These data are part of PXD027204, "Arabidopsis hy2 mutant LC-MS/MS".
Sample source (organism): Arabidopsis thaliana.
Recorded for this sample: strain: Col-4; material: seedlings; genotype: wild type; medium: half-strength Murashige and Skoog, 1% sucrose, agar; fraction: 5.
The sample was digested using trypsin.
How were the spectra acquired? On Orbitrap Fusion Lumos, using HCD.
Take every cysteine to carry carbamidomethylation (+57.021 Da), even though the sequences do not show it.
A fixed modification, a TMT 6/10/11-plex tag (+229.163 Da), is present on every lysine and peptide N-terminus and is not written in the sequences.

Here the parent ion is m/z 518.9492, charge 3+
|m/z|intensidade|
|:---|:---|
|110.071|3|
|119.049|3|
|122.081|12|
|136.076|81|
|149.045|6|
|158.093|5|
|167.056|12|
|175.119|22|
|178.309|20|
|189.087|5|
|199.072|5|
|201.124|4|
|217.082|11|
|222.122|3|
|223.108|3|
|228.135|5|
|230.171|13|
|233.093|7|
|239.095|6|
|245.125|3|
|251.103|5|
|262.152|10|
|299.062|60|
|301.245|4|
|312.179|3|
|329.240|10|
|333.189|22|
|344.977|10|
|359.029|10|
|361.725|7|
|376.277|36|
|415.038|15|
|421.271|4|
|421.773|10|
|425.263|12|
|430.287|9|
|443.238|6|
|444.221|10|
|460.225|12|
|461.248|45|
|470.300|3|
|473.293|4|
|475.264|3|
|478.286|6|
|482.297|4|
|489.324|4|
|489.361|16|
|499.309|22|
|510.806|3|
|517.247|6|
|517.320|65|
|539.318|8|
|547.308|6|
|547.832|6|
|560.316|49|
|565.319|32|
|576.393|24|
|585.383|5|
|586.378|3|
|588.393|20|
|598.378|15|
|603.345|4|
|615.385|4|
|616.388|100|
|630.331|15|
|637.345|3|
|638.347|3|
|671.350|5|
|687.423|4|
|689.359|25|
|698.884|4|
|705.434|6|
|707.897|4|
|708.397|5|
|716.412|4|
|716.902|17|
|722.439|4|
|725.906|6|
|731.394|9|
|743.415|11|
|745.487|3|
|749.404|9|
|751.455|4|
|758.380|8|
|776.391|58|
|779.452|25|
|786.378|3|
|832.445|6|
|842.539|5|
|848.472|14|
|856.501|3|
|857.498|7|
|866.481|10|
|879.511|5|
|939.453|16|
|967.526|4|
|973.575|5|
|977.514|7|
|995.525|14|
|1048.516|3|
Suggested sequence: VTSVYSEVQASR
Estimated probability: 99%
Close rivals: none close
Intensity explained: 59%
Bond coverage: 11 of 11
Assignments: 136.076 -> imm Y | 158.093 -> y1-NH3 | 175.119 -> y1 | 189.087 -> internal-TS | 199.072 -> internal-SE-H2O | 217.082 -> internal-SE | 222.122 -> y4-H2O 2+ | 223.108 -> internal-YS-CO | 228.135 -> internal-VQ | 230.171 -> cleaved tag | 233.093 -> internal-YS-H2O | 245.125 -> y2-NH3 | 251.103 -> internal-YS | 262.152 -> y2 | 301.245 -> a1 | 329.240 -> b1 | 333.189 -> y3 | 430.287 -> b2 | 443.238 -> y4-H2O | 444.221 -> y4-NH3 | 461.248 -> y4 | 489.324 -> a3 | 499.309 -> b3-H2O | 517.320 -> b3 | 560.316 -> y5 | 588.393 -> a4 | 598.378 -> b4-H2O | 616.388 -> b4 | 671.350 -> y6-H2O | 689.359 -> y6 | 751.455 -> a5 | 758.380 -> y7-H2O | 776.391 -> y7 | 779.452 -> b5 | 848.472 -> b6-H2O | 866.481 -> b6 | 939.453 -> y8 | 967.526 -> a7 | 977.514 -> b7-H2O | 995.525 -> b7